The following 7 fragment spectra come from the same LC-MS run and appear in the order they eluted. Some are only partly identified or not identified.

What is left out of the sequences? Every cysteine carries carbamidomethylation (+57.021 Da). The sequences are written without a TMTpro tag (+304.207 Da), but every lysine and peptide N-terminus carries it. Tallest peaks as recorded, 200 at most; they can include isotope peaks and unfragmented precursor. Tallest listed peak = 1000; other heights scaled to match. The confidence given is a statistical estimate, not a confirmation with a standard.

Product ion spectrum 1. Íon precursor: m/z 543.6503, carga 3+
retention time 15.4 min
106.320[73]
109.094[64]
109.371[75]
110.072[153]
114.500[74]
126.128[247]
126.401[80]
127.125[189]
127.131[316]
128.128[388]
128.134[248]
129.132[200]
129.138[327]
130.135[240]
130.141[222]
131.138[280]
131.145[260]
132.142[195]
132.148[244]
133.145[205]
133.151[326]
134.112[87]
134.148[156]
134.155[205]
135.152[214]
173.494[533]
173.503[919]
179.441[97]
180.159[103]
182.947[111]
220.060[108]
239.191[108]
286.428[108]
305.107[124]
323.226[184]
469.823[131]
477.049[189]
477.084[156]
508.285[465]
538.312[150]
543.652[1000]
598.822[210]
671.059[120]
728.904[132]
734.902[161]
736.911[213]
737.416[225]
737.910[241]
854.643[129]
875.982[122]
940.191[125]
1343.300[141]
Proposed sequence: none found
Observed mass: 1627.929 Da

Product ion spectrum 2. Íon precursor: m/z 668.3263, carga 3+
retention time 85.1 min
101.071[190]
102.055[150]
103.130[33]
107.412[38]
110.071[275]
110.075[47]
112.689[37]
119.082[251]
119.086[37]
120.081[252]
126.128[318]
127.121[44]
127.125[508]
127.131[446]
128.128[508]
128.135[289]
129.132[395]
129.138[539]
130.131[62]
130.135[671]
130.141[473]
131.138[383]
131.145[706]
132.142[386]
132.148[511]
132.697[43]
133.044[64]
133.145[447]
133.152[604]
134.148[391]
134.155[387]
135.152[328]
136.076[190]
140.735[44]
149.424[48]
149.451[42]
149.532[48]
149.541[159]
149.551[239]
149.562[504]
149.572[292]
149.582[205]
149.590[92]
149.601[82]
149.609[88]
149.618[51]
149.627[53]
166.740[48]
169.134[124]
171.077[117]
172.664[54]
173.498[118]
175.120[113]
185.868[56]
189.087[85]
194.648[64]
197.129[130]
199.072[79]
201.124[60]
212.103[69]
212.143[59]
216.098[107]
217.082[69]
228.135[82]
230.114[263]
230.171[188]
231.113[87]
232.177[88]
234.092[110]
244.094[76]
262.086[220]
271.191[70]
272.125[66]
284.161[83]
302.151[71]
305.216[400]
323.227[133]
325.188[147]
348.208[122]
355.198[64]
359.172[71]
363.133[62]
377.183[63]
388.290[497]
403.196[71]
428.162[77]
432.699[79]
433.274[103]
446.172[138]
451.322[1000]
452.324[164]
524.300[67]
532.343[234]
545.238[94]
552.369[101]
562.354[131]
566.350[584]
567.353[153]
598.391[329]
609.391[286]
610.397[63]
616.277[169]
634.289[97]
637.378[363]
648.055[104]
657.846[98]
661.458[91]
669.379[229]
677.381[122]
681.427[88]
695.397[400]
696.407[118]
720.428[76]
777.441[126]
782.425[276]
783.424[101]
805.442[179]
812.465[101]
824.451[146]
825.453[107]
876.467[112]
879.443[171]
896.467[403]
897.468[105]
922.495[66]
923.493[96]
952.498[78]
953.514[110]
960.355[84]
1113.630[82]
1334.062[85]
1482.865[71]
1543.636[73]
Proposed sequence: unassigned
Observed mass: 2001.957 Da

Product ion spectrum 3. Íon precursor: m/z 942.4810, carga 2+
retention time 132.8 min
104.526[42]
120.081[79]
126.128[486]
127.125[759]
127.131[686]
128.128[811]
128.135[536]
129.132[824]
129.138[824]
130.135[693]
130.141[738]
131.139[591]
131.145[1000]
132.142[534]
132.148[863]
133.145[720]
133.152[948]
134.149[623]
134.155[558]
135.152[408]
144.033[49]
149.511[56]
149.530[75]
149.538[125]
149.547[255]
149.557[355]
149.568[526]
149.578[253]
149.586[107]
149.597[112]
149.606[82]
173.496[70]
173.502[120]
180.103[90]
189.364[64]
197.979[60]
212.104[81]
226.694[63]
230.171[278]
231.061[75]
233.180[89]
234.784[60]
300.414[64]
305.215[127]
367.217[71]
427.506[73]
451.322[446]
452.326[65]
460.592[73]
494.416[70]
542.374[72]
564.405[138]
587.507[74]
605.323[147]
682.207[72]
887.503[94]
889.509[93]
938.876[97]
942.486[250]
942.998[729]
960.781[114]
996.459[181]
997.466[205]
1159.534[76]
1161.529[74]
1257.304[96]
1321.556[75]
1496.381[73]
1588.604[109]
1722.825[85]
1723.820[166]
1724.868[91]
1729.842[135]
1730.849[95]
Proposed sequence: none found
Observed mass: 1882.947 Da

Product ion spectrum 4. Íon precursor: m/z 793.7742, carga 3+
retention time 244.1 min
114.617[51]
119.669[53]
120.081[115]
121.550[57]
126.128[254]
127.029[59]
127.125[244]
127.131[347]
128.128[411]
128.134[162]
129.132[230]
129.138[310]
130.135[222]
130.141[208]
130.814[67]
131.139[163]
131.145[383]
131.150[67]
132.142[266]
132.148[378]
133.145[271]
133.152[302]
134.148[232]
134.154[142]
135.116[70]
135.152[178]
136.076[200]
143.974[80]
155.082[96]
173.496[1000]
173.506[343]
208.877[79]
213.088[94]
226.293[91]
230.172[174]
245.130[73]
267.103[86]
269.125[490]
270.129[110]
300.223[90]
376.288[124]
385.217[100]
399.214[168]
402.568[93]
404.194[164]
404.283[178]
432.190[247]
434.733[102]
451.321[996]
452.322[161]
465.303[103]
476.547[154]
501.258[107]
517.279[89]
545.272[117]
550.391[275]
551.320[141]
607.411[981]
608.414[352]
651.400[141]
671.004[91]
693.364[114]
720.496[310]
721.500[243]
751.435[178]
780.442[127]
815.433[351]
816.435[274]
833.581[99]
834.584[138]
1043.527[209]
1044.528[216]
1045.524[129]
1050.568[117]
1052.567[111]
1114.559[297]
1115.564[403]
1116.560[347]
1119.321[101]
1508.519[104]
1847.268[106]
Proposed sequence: not identified
Observed mass: 2378.301 Da
Seems to contain ions of: VM[Oxidation]YTPMAPGNYLIGVK (3+, m/z 793.44): y1 at 451.321, y2 at 550.391, b2 at 551.320, y3 at 607.411, y4 at 720.496, b4 at 815.433, y5 at 833.581, b6 at 1043.527, b7 at 1114.559

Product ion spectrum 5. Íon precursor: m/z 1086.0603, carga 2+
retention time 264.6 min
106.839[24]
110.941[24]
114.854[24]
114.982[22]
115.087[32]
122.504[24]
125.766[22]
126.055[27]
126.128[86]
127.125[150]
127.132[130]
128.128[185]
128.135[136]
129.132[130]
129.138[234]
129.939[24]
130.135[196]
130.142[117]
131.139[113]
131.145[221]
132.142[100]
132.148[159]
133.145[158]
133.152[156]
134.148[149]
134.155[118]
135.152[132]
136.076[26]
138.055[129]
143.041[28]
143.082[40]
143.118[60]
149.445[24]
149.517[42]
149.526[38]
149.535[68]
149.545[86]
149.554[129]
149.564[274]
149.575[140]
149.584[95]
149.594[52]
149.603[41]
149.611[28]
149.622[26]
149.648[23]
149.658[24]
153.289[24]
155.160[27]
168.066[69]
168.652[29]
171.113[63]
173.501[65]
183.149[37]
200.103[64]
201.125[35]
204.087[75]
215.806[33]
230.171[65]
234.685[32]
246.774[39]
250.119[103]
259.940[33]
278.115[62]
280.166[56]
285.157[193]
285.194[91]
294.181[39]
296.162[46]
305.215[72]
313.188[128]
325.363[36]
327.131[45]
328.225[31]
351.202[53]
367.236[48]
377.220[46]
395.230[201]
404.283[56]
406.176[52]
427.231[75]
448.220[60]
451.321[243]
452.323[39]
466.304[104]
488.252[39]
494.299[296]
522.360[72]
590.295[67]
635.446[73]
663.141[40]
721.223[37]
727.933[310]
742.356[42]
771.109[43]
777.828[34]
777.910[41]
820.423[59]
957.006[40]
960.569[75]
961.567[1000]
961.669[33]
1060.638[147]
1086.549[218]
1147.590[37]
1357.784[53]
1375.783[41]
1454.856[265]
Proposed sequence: none found
Observed mass: 2170.106 Da

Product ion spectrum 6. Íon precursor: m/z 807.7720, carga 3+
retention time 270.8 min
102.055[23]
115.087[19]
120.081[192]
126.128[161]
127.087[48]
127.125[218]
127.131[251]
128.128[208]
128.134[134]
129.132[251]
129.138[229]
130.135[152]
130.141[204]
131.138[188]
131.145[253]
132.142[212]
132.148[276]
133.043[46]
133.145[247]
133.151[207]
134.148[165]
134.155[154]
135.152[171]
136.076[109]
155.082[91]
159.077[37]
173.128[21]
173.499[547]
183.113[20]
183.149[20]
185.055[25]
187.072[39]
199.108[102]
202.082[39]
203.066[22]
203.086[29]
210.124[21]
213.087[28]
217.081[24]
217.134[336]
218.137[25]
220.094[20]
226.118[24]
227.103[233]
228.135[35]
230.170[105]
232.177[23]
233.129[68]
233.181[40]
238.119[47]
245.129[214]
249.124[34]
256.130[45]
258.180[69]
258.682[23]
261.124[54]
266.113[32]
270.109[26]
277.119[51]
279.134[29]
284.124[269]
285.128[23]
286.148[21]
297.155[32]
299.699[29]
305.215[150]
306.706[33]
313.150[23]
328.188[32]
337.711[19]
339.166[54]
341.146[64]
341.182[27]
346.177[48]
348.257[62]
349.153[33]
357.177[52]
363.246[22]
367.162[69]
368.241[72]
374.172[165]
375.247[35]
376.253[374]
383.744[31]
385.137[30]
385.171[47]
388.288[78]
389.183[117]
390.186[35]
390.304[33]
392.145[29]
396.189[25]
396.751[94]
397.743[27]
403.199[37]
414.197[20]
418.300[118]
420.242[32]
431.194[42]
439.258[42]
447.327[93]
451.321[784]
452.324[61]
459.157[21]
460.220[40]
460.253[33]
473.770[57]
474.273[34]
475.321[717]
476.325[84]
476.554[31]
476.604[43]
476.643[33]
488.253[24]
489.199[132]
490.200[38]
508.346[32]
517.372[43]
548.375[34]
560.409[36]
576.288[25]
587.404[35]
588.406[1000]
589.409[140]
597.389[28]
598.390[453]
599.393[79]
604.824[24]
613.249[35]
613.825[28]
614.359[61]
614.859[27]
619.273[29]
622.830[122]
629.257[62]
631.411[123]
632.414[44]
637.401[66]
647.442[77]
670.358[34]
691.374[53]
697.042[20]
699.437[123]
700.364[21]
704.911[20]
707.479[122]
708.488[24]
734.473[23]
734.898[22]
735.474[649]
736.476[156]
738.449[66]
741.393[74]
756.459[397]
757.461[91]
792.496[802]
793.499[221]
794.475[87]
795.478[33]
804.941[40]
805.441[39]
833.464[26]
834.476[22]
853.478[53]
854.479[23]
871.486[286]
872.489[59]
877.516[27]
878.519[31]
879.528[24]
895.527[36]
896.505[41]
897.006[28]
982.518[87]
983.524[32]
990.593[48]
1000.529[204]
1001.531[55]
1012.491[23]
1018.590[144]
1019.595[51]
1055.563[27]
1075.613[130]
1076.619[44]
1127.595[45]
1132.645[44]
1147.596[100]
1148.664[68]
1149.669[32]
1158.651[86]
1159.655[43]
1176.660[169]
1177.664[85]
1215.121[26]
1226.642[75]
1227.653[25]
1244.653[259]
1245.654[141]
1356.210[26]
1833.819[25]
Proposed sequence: unassigned
Observed mass: 2420.294 Da

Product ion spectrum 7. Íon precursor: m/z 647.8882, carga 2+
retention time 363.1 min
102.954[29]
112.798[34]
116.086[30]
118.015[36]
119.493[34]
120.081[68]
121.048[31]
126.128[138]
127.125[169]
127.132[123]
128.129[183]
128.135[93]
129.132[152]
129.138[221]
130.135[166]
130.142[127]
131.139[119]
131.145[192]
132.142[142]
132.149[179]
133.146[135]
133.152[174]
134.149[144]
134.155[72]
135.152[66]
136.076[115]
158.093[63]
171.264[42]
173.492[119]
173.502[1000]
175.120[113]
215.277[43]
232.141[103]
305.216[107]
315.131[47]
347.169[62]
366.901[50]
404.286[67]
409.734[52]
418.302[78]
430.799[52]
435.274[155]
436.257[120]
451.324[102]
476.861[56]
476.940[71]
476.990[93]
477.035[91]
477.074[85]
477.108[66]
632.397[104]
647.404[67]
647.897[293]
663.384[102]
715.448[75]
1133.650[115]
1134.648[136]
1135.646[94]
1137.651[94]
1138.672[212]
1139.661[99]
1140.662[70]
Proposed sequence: none found
Observed mass: 1293.762 Da

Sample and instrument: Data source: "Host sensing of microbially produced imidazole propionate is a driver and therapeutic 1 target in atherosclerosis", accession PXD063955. Biological source: Mus musculus. The enzyme used for digestion was trypsin. These are HCD spectra acquired on Orbitrap Fusion.